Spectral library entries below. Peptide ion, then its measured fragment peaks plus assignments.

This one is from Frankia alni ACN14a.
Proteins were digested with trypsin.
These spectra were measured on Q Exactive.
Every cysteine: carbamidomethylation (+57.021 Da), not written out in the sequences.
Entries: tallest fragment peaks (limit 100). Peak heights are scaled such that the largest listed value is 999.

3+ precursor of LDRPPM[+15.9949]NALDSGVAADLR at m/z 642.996
136.076	593	?
143.118	69	?
157.133	87	?
158.092	110	y1-17
159.077	134	?
169.097	71	?
171.112	91	?
171.149	65	?
173.128	80	?
175.119	528	y1
185.128	100	?
185.164	73	?
187.071	72	?
187.145	128	?
197.129	328	?
201.088	114	?
201.123	92	a2
209.103	85	?
213.087	80	?
215.139	224	?
223.108	153	?
229.118	95	b2
232.141	367	?
258.107	97	internal-AAD
288.203	999	y2
293.113	109	?
298.140	72	?
303.214	365	?
304.128	140	?
322.187	111	?
326.172	114	?
347.168	69	?
364.148	67	?
385.218	113	b3
403.229	124	y3
420.705	157	b7^2
424.225	90	?
442.225	141	?
443.693	76	?
456.224	272	b8^2
457.253	216	?
471.749	287	?
474.264	124	y4
507.197	109	?
532.274	133	?
545.305	474	y5
546.302	144	?
572.300	78	?
577.306	90	?
579.267	144	?
586.325	169	?
590.945	112	?
614.293	70	?
617.331	71	?
618.312	88	?
619.958	67	?
620.281	237	?
645.357	196	?
647.800	366	?
659.378	65	?
670.385	82	?
692.334	151	?
701.398	222	y7
702.391	100	?
704.333	128	?
704.845	90	?
724.380	72	?
726.363	103	b6
727.342	75	?
739.865	271	?
749.325	184	?
774.394	154	?
788.425	373	y8
795.381	125	?
798.365	73	?
800.947	89	?
801.457	127	?
804.382	256	?
840.406	122	b7
845.434	113	?
850.459	87	?
865.465	91	?
883.445	99	a8
885.443	80	y9-18
885.911	180	?
886.403	233	?
903.451	631	y9
905.444	97	?
911.439	237	b8
929.437	82	?
942.490	670	?
966.581	255	?
973.408	248	?
1016.536	206	y10
1025.514	71	?
1050.485	123	?
1071.530	155	?
1086.503	214	?
1157.540	178	?
1172.591	96	?
Est. probability: 0.99

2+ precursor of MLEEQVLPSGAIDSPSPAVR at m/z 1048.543
175.119	42	y1
217.138	51	a2
228.134	11	internal-QV
241.082	30	internal-EE-18
243.134	38	internal-LE
245.132	59	b2
258.109	35	internal-EQ
259.091	33	internal-EE
339.165	38	internal-EQV-18
344.198	10	?
357.177	31	internal-EQV
359.173	10	?
369.141	54	internal-EEQ-18
372.176	28	internal-LEE
374.174	56	b3
387.152	52	internal-EEQ
442.276	28	y4
452.249	21	internal-PSPAV
455.230	34	?
468.206	34	?
486.217	28	internal-EEQV
500.236	26	internal-LEEQ
503.217	41	b4
520.244	19	?
538.256	10	?
541.270	31	?
581.289	17	?
583.291	20	?
584.277	19	?
599.308	36	?
626.362	45	y6
627.340	22	?
631.275	65	b5
699.335	10	?
702.352	21	a6
712.354	21	?
713.398	250	y7
730.345	136	b6
744.360	22	?
828.420	53	y8
843.428	26	b7
941.498	35	y9
1069.564	37	y11
1156.586	46	y12
1235.654	33	?
1253.649	999	y13
1348.726	11	y14-18
1349.716	19	y14-17
1366.733	284	y14
1465.807	79	y15
1593.862	17	y16
Est. probability: 0.99

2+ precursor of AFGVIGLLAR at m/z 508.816
72.082	395	V immonium
74.061	23	?
84.045	20	?
84.082	18	?
86.097	725	L/I immonium
101.071	21	?
102.055	33	?
104.053	16	?
110.071	15	?
112.087	30	R-17 immonium
115.087	22	?
120.081	770	F immonium
129.102	285	internal-GV-28
130.065	44	?
136.076	90	?
143.118	82	internal-IG-28
147.113	25	?
157.097	24	internal-GV
157.133	42	internal-LA-28
158.092	43	y1-17
159.078	11	?
159.092	25	?
171.113	66	internal-IG
175.119	411	y1
177.102	16	internal-FG-28
185.128	69	internal-LA
185.165	590	internal-VI-28
191.118	963	a2
197.129	16	?
199.107	17	?
199.181	40	internal-LL-28
201.124	26	?
205.097	72	internal-FG
213.160	396	internal-VI
215.081	14	?
215.138	10	?
219.113	492	b2
227.102	29	?
227.175	16	internal-LL
229.132	36	y2-17
233.165	16	?
239.176	44	?
246.156	76	y2
249.160	16	?
259.144	19	?
270.182	33	internal-GVI
271.177	44	?
276.134	668	b3
276.166	24	?
284.197	348	internal-IGL
286.154	28	?
288.203	37	?
304.166	77	internal-FGV
314.149	21	?
321.719	21	y6^2
327.203	17	internal-GVIG
329.196	23	?
330.180	26	?
341.219	25	?
342.215	38	y3-17
347.208	300	a4
355.230	41	?
355.273	23	?
359.240	77	y3
369.287	17	?
375.203	126	b4
383.267	22	internal-VIGL
387.271	26	?
389.212	11	?
397.281	20	internal-IGLL
434.239	27	?
451.268	54	?
460.292	17	?
472.325	76	y4
478.289	38	?
484.326	19	?
512.319	22	y5-17
516.314	20	?
518.297	17	?
522.304	172	?
529.346	773	y5
534.343	16	?
550.268	15	?
578.258	23	?
600.804	15	?
625.405	22	y6-17
630.356	64	?
631.370	21	?
635.388	311	?
636.311	14	?
642.430	999	y6
648.429	15	?
671.844	21	?
734.457	183	?
741.498	91	y7
743.441	16	?
781.491	18	y8-17
798.520	738	y8
805.494	539	?
918.576	41	?
Est. probability: 0.99